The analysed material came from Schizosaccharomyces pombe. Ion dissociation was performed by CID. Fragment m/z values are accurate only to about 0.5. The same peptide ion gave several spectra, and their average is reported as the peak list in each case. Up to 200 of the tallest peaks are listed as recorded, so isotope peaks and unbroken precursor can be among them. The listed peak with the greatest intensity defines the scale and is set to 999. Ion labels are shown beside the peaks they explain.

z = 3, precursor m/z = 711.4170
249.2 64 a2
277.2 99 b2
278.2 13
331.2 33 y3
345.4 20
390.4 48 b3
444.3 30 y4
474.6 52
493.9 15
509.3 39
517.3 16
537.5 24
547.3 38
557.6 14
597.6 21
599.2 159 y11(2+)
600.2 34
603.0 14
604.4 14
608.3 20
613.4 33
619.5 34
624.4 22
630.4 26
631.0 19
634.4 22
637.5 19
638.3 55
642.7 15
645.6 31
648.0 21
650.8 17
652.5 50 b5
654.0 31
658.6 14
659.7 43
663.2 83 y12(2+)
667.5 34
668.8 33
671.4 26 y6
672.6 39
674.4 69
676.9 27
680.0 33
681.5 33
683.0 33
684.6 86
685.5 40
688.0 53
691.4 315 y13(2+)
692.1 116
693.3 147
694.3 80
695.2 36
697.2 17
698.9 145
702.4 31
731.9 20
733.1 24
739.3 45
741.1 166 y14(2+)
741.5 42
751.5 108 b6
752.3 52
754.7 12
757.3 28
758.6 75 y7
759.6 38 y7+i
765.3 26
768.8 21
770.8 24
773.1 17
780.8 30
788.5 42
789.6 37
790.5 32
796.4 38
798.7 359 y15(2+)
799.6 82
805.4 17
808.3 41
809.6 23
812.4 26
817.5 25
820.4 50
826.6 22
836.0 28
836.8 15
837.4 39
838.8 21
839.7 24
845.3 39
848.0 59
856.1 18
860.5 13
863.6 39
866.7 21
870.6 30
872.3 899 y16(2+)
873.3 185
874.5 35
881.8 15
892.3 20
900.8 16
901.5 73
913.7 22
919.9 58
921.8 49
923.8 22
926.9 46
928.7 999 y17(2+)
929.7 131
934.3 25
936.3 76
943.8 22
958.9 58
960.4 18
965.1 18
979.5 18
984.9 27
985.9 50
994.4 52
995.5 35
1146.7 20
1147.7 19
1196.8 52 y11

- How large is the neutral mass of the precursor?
  Result 2131.229 Da; calc: (m/z − 1.00728) × 3.

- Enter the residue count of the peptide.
  Its length is 19 residues.

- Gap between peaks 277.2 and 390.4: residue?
  The gap is 113.2, which matches leucine or isoleucine (L/I), residue mass 113.1.

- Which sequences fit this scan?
  YLIFDVGKPILDSNLLIAK [confident]

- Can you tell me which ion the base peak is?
  Peak at m/z 928.7, assigned y17(2+): the last 17 residues (IFDVGKPILDSNLLIAK), charge 2+.